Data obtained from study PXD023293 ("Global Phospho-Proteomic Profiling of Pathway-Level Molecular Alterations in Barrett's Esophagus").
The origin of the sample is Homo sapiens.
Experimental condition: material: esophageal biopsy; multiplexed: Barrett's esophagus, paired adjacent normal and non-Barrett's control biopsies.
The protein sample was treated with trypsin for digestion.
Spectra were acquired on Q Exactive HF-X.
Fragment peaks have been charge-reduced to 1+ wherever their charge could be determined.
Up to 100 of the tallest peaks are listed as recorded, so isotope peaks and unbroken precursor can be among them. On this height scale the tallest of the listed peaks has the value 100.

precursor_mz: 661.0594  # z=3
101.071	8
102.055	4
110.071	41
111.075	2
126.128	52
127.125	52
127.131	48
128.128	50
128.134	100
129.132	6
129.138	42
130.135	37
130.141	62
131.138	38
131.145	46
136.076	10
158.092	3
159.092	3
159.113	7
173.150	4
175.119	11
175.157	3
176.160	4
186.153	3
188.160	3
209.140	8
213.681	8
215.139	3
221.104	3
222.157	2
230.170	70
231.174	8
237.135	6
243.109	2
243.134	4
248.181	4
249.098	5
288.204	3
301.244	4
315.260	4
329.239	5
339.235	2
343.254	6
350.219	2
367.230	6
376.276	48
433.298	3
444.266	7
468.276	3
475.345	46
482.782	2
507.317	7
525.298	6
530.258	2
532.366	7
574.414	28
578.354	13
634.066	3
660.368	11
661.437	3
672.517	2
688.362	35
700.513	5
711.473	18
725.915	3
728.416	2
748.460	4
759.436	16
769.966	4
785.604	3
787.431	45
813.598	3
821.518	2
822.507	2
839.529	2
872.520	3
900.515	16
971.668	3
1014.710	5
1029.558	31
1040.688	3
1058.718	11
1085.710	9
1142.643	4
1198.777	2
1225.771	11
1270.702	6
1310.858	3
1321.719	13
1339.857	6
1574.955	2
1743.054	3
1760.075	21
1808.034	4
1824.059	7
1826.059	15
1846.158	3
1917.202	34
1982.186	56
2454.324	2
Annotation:
128.134 reporter
230.170 intact tag
130.141 reporter
126.128 reporter
127.125 reporter
128.128 reporter
376.276 y1
127.131 reporter
475.345 y2
131.145 reporter
787.431 b5
129.138 reporter
110.071 immonium H
131.138 reporter
130.135 reporter
688.362 b4
1029.558 b7
574.414 y3
711.473 y4
900.515 b6
759.436 a5
660.368 a4
136.076 immonium Y
231.174 intact tag iso1
101.071 immonium Q
209.140 HV-CO internal
367.230 b1
129.132 reporter
237.135 HV internal
1270.702 b9
525.298 b3
1142.643 b8
243.134 IE internal
102.055 immonium E
468.276 b2
872.520 a6
215.139 IE-CO internal
339.235 a1
822.507 y5-NH3
111.075 immonium H iso1
839.529 y5
Leading candidate: (tmt)-HTGYVIELQHVVK(tmt) 0.99
PTMs: a TMT 6/10/11-plex tag on the N-terminus and a TMT 6/10/11-plex tag on K13
Monoisotopic mass: 1980.1562 Da
Mass error: +0.1 ppm
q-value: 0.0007
Neutral mass: 1980.156 Da